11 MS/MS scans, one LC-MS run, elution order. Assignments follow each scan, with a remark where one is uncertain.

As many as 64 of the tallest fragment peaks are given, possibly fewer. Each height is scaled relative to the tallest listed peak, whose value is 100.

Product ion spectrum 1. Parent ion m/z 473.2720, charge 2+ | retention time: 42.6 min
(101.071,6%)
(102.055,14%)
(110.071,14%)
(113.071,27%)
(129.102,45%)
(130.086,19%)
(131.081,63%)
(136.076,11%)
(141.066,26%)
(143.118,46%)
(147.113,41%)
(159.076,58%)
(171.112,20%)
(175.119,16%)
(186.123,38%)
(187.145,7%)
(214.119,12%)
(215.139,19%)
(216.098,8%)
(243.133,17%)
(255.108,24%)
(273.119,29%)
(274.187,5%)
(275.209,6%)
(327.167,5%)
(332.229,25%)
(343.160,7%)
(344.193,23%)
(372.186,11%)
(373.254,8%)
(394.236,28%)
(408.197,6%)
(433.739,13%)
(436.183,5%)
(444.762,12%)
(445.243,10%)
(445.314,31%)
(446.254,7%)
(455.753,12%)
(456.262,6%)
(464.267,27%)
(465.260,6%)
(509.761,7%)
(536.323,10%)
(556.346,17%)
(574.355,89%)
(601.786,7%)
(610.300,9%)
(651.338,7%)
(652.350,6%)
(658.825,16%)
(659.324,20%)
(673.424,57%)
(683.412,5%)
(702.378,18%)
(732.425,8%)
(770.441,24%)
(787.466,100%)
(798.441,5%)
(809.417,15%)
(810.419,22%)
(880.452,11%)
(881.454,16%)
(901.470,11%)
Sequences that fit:
#1 GTNVELGKK (very high, 99%)
PTMs: none; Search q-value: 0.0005; Stretches of unproven order: none
Ion assignments:
Imm-E: 102.055
y1-H2O: 129.102
y1-NH3: 130.086
a2: 131.081
b2-H2O: 141.066
internal LG-CO: 143.118
y1: 147.113
b2: 159.076
internal LG: 171.112
internal GK: 186.123
internal NV: 214.119
internal EL-CO: 215.139
internal TN: 216.098
internal EL: 243.133
b3-H2O: 255.108
b3: 273.119
y2: 275.209
y3: 332.229
internal NVE: 343.160
a4: 344.193
b4: 372.186
y7^2: 394.236
y8^2: 444.762
y4: 445.314
precursor-H2O^2: 464.267
y5-H2O: 556.346
y5: 574.355
y6: 673.424
y7-NH3: 770.441
y7: 787.466

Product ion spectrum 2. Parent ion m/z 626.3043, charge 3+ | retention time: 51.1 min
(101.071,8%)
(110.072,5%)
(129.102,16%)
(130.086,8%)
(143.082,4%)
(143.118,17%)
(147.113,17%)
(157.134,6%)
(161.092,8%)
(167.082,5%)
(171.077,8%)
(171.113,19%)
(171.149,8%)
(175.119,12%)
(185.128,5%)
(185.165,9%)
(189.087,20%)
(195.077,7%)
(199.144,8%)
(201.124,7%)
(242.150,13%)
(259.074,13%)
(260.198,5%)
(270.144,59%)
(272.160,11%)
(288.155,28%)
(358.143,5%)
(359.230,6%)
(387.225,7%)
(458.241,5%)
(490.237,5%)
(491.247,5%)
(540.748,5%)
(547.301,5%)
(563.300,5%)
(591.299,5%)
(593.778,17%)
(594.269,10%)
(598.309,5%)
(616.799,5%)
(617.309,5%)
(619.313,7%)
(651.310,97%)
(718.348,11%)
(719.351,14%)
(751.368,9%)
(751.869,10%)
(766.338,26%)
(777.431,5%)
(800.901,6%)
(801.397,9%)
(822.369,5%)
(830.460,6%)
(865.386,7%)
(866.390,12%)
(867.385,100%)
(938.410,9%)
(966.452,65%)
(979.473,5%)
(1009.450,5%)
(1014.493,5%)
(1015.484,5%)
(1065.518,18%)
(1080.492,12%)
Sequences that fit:
#1 QM[+15.9949]VYNQEHGITPESVK isolated at M+1 (moderate, 80%)
Ion assignments:
a1: 101.071
Imm-H: 110.072
y1-H2O: 129.102
y1-NH3: 130.086
y1: 147.113
b2-NH3: 259.074
b3-NH3: 358.143
y7^2: 387.225
y13^2: 751.368
y13^2 13C: 751.869
y14^2: 800.901
y14^2 13C: 801.397
y8: 830.460

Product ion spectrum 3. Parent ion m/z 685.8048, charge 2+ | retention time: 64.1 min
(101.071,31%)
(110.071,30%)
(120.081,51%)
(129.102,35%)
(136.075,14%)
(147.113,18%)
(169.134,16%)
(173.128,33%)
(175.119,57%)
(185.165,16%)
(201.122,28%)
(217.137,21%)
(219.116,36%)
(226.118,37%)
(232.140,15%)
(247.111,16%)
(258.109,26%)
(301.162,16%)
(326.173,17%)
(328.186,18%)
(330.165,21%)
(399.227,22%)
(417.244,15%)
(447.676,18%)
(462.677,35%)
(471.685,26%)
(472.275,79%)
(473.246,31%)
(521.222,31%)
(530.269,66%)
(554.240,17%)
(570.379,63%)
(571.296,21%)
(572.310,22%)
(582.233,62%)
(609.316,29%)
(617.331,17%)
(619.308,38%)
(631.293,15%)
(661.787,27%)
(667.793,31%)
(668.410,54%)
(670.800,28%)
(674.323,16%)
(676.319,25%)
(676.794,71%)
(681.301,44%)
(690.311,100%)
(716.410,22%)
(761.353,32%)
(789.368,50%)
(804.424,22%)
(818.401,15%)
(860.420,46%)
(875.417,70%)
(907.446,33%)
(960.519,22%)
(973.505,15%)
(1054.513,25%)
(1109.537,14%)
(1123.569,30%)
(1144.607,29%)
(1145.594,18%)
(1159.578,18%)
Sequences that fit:
#1 SLEVEVC[+57.0215]GPGSGR and an aluminium ion in place of three protons (+23.958 Da), position not fixed by the fragments (high, 90%)
Ion assignments:
a2: 173.128
y1: 175.119
b2: 201.122
y2: 232.140
y3-H2O: 301.162
b3: 330.165
y9-H2O^2: 462.677
y9^2: 471.685
y5: 473.246
y10^2: 521.222
y6: 530.269
a5: 554.240
b5: 582.233
precursor-H2O^2: 676.794
b6: 681.301
y8: 789.368

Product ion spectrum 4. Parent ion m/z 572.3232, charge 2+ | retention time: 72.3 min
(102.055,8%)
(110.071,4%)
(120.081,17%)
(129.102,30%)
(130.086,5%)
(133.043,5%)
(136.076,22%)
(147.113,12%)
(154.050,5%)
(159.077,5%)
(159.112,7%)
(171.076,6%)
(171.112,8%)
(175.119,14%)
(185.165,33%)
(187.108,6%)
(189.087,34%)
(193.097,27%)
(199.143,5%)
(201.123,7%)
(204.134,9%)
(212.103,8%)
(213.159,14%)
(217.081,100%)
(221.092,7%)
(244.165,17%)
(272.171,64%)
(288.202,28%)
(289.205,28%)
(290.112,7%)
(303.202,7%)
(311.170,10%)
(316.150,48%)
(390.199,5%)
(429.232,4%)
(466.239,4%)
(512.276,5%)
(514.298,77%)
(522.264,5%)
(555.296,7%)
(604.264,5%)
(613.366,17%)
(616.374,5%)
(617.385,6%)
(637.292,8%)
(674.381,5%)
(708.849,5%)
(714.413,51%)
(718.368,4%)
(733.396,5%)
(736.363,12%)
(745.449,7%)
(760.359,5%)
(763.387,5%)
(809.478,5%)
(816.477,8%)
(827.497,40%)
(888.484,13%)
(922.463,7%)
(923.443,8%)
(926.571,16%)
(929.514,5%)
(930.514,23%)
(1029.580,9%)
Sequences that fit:
#1 SEVLTVPNVGK isolated at M+1 (very high, 99%)
PTMs: none; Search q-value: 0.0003; Stretches of unproven order: S1-E2, P7-N8
Ion assignments:
Imm-E: 102.055
y1-H2O: 129.102
y1-NH3: 130.086
y1: 147.113
internal VL-CO: 185.165
y2-NH3: 187.108
a2: 189.087
internal TV: 201.123
y2: 204.134
internal PN: 212.103
internal VL: 213.159
b2: 217.081
y3: 303.202
internal VPN: 311.170
b3: 316.150
b4: 429.232
b5-H2O: 512.276
y5: 514.298
y6: 613.366
y7: 714.413
y8: 827.497
y9: 926.571

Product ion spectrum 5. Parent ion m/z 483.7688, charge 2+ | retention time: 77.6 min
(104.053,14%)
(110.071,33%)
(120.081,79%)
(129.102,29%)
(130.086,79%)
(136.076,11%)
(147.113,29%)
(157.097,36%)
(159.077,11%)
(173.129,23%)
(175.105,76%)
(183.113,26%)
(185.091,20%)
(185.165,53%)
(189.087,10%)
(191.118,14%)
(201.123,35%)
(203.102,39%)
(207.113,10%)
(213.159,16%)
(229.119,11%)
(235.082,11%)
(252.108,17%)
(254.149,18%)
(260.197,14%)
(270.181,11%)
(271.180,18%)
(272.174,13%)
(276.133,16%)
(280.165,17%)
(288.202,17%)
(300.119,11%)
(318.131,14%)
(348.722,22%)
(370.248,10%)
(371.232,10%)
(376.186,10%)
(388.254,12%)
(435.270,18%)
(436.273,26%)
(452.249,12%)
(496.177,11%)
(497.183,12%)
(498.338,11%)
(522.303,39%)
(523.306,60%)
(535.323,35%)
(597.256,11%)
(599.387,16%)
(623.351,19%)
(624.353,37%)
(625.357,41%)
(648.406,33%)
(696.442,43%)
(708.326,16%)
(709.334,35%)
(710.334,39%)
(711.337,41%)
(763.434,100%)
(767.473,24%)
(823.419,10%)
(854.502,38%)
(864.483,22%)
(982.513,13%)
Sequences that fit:
#1 TTDLFQIK isolated at M+1 (very high, 99%)
PTMs: none; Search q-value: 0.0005; Stretches of unproven order: none
Ion assignments:
Imm-F: 120.081
y1-H2O: 129.102
y1-NH3: 130.086
y1: 147.113
a2: 175.105
b2-H2O: 185.091
b2: 203.102
y2: 260.197
b3-H2O: 300.119
b3: 318.131
y3-NH3: 371.232
internal DLF: 376.186
y3: 388.254
y4: 535.323
y5: 648.406
y6: 763.434
y7: 864.483

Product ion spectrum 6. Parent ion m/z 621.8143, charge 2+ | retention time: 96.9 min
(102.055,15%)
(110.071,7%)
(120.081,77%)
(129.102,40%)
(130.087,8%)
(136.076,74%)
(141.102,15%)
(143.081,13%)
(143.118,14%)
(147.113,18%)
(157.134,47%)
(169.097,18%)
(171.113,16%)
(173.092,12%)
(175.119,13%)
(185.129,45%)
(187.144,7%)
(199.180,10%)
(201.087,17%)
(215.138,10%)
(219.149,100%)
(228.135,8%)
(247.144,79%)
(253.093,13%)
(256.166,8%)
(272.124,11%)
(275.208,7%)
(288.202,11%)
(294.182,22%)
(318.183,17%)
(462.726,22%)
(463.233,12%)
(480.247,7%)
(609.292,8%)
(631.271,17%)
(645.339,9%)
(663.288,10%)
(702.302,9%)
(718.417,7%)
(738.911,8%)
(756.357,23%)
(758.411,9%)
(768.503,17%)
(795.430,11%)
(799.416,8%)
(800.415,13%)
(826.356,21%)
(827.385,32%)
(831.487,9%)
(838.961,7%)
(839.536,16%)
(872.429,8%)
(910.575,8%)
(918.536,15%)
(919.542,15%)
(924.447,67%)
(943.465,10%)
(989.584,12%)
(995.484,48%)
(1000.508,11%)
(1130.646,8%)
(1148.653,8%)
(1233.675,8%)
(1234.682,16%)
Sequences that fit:
#1 FVAPAFEADFK isolated at M+1 (very high, 99%)
PTMs: none; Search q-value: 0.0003; Stretches of unproven order: F1-V2, A8-D9
Ion assignments:
Imm-E: 102.055
Imm-F: 120.081
y1-H2O: 129.102
y1-NH3: 130.087
internal AP-CO: 141.102
internal VA-CO: 143.118
y1: 147.113
internal AP: 169.097
internal VA: 171.113
internal EA-CO: 173.092
internal EA: 201.087
a2: 219.149
b2: 247.144
y2: 294.182
b3: 318.183
y8^2: 462.726
y4: 480.247
y5: 609.292
internal PAFEAD: 631.271
y6: 756.357
y7: 827.385
y8: 924.447
y9: 995.484

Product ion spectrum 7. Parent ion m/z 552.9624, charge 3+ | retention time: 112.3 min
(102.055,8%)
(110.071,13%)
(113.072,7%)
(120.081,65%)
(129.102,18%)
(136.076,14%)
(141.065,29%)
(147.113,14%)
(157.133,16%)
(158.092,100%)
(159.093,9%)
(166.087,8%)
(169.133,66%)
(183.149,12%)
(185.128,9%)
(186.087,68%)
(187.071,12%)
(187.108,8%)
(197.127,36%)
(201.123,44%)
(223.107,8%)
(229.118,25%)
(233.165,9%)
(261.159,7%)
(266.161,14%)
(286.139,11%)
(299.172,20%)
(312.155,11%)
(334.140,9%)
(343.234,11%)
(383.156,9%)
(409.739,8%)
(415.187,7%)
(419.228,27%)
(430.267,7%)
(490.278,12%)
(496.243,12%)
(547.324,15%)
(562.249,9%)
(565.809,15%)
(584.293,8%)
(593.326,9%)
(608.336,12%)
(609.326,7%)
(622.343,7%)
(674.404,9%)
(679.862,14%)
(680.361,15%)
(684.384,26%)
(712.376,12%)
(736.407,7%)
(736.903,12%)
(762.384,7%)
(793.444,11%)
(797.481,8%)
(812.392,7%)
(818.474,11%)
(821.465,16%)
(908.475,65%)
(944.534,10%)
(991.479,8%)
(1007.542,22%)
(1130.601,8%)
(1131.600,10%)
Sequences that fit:
#1 NAIDLGEFIHKPVGF (very high, 99%)
PTMs: none; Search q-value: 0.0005; Stretches of unproven order: N1-A2, P12-V13
Ion assignments:
Imm-E: 102.055
Imm-H: 110.071
Imm-F: 120.081
a2: 158.092
y1: 166.087
b2: 186.087
y2: 223.107
internal DLG: 286.139
b3: 299.172
internal GEF: 334.140
y4: 419.228
y5: 547.324
y10^2: 565.809
b6: 584.293
y11^2: 622.343
y12^2: 679.862
y12^2 13C: 680.361
y6: 684.384
y13^2: 736.407
y13^2 13C: 736.903
y7: 797.481
y8: 944.534
y10: 1130.601
y10 13C: 1131.600

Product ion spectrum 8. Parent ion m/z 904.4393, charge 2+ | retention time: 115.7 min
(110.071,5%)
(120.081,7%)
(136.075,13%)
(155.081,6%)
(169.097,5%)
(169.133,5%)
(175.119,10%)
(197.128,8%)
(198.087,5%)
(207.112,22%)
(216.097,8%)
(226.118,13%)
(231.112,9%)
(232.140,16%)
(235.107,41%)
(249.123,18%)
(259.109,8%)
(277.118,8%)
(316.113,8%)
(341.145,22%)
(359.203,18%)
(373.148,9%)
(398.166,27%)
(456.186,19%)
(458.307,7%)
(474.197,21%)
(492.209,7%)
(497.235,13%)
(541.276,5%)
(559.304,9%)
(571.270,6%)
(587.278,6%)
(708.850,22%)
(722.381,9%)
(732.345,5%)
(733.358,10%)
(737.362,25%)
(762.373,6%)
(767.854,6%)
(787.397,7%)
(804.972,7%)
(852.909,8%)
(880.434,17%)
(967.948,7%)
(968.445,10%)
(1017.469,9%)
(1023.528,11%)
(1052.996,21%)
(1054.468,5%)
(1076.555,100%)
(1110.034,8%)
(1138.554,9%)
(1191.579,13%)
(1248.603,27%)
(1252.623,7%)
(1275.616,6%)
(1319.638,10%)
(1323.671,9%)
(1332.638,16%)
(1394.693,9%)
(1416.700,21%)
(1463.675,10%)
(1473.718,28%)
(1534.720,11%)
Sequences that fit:
#1 AYVGPAGDPVFC[+57.0215]DLIGR isolated at M+1 (high, 90%)
PTMs: carbamidomethylation on C12; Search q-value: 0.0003; Stretches of unproven order: A1-Y2, P9-V10, C12-D13
Ion assignments:
Imm-F: 120.081
Imm-Y: 136.075
internal GP: 155.081
internal PA: 169.097
internal PV-CO: 169.133
y1: 175.119
internal PV: 197.128
a2: 207.112
internal GPA: 226.118
y2: 232.140
b2: 235.107
internal PAGD: 341.145
y4: 458.307
b6-H2O: 541.276
y13^2: 708.850
y6: 733.358
y14^2: 737.362
y7: 880.434
y9: 1076.555
y10: 1191.579
y11: 1248.603
y12: 1319.638
y13: 1416.700
y14: 1473.718

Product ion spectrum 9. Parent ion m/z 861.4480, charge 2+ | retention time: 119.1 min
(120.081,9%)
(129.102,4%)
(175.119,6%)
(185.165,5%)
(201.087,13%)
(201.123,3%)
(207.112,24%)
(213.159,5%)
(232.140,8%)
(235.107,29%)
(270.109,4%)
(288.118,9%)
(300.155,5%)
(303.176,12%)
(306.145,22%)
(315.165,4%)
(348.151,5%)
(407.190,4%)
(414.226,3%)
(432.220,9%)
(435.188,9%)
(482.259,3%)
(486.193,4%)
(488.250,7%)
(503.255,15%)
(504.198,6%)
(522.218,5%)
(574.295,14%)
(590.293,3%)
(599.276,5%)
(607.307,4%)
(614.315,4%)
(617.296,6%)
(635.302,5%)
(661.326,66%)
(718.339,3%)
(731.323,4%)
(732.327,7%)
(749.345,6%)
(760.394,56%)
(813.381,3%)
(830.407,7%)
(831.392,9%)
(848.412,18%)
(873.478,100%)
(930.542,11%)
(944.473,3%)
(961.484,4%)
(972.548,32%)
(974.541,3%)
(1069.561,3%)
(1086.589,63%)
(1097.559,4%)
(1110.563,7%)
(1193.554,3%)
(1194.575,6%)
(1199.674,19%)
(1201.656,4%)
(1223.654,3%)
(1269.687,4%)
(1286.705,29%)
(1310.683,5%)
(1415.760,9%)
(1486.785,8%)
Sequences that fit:
#1 SFAESLNVLVSAAEAGR isolated at M+1 (very high, 99%)
PTMs: none; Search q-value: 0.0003; Stretches of unproven order: S1-F2
Ion assignments:
Imm-F: 120.081
y1: 175.119
internal VL-CO: 185.165
internal AE: 201.087
internal SL: 201.123
a2: 207.112
internal VL: 213.159
y2: 232.140
b2: 235.107
internal AES-H2O: 270.109
internal AES: 288.118
y3: 303.176
b3: 306.145
internal SLN: 315.165
a4: 407.190
y4: 432.220
b4: 435.188
y5: 503.255
b5: 522.218
y6: 574.295
a6: 607.307
b6-H2O: 617.296
b6: 635.302
y7: 661.326
b7: 749.345
y8: 760.394
b8-H2O: 830.407
b8-NH3: 831.392
b8: 848.412
y9: 873.478
b9-NH3: 944.473
y10: 972.548
y11-NH3: 1069.561
y11: 1086.589
y12: 1199.674
y13-NH3: 1269.687
y13: 1286.705
y15: 1486.785

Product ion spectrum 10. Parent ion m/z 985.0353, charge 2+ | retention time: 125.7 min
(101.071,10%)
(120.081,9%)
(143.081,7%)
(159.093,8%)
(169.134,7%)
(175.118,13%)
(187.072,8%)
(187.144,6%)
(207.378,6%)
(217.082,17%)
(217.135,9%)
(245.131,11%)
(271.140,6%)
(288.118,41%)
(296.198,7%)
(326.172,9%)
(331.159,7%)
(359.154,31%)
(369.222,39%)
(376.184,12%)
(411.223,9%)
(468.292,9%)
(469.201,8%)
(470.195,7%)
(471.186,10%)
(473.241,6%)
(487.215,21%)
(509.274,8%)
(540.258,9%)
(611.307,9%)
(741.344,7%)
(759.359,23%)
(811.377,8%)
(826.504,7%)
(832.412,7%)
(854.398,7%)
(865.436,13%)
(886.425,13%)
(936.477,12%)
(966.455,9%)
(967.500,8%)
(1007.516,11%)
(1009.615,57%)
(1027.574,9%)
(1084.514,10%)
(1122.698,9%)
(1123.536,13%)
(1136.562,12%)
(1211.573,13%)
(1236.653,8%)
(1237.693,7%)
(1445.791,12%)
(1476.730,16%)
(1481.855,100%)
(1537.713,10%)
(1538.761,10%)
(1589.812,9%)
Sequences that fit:
#1 TDAAQPFDIPVFVVVPPR isolated at M+1 (very high, 99%)
PTMs: none; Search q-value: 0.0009; Stretches of unproven order: T1-D2, P6-D8, P10-V14
Ion assignments:
Imm-Q: 101.071
Imm-F: 120.081
internal AA: 143.081
y1: 175.118
internal DA: 187.072
b2: 217.082
internal AAQ: 271.140
b3: 288.118
internal VVP: 296.198
internal DIP: 326.172
a4: 331.159
b4: 359.154
y3: 369.222
internal FDI: 376.184
y4: 468.292
b5-H2O: 469.201
internal PFDI: 473.241
b5: 487.215
y9: 1009.615
y10: 1122.698
y13: 1481.855

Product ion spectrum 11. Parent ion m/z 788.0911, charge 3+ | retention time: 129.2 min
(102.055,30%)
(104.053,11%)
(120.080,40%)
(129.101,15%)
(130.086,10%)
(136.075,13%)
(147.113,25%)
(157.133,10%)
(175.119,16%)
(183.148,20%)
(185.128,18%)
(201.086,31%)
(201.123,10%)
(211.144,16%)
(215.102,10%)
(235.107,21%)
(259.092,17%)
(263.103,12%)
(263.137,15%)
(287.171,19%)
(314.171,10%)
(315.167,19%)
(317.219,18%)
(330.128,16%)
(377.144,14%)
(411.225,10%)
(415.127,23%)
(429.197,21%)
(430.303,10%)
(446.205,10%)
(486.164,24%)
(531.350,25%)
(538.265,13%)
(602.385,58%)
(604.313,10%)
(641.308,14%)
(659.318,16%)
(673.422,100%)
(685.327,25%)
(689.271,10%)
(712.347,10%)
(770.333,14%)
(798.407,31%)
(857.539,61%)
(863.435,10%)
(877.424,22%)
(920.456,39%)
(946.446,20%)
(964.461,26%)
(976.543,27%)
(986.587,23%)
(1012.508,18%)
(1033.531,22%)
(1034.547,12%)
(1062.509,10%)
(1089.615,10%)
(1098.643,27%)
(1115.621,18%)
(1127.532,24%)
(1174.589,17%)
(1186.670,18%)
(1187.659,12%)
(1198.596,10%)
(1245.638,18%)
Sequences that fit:
#1 GTGVMGGVAFSPLAEEALAATLGIK isolated at M+2 (very high, 99%)
PTMs: none; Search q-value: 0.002; Stretches of unproven order: G1-V4, G6-V8, A9-F10, P12-L13, A17-L18, G23-I24
Ion assignments:
Imm-E: 102.055
Imm-M: 104.053
Imm-F: 120.080
y1-H2O: 129.101
y1-NH3: 130.086
y1: 147.113
internal LA-CO: 157.133
internal PL-CO: 183.148
internal LA: 185.128
internal AE: 201.086
internal PL: 211.144
internal FS: 235.107
internal EE: 259.092
a4: 287.171
internal LAE: 314.171
b4: 315.167
y3: 317.219
internal AEE: 330.128
internal PLAE: 411.225
y4: 430.303
b5: 446.205
y5: 531.350
y6: 602.385
b8-H2O: 641.308
b8: 659.318
y7: 673.422
b9-H2O: 712.347
y9: 857.539
b10: 877.424
b11-H2O: 946.446
b11: 964.461
y10: 986.587
y11: 1115.621
b13: 1174.589
y12: 1186.670
b14: 1245.638

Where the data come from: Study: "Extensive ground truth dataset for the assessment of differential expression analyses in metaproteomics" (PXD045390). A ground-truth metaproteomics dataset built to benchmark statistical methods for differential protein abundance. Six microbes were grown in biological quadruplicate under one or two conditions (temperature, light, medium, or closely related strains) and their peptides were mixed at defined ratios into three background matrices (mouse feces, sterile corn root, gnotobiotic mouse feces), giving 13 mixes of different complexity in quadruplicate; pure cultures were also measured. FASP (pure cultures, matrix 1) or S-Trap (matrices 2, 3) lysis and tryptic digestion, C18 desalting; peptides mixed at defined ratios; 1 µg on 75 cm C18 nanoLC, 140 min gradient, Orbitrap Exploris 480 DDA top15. Protease for the digest: trypsin. Fragmentation: HCD; instrument: Orbitrap Exploris 480.